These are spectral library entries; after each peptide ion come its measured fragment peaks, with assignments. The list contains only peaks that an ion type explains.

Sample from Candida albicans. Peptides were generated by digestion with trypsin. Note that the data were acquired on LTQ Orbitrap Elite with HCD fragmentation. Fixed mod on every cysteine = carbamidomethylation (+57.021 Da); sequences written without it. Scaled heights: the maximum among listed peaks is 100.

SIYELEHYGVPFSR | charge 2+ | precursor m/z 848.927
102.056	20	Imm-E
110.072	57	Imm-H
120.082	98	Imm-F
136.077	100	Imm-Y
173.130	59	a2
175.120	44	y1
183.114	14	b2-18
201.125	51	b2
245.130	45	y2-17
413.222	15	y7^2
489.252	14	y4-17
493.232	16	b4
506.276	51	y4
662.369	44	y6
825.431	43	y7
962.487	39	y8
1091.528	29	y9
1204.620	22	y10
Match confidence: 0.99